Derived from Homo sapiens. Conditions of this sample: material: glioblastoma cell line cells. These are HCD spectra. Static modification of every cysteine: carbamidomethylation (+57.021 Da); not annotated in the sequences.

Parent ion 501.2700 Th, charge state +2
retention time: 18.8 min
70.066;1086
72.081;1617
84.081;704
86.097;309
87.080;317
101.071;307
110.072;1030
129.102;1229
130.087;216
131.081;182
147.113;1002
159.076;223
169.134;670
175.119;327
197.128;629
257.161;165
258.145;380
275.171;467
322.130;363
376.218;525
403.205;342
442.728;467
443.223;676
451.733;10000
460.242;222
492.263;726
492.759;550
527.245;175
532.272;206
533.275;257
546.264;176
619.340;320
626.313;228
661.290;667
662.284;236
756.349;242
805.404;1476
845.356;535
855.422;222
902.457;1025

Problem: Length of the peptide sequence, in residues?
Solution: Residues: 9.

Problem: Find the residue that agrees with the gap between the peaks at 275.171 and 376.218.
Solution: It works out to 101.047, which fits threonine (T) (residue mass 101.048).

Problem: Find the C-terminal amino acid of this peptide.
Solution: Lysine, symbol K.

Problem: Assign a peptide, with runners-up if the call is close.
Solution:
1. VPGEKDTQK (confidence 0.99)

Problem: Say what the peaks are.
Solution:
y1: 147.11
y2: 275.17
y3: 376.22
y5: 619.34
y7: 805.40
y7^2: 403.21
y8: 902.46
y8^2: 451.73
b2: 197.13
b6: 626.31
b8: 855.42
y1-18: 129.10
y1-17: 130.09
y2-18: 257.16
y2-17: 258.15
y8-18^2: 442.73
y8-17^2: 443.22
a2: 169.13
precursor-18^2: 492.26
precursor-17^2: 492.76
int. PGEKD: 527.25
imm(P): 70.07
imm(V): 72.08
imm(K-17): 84.08
imm(Q): 101.07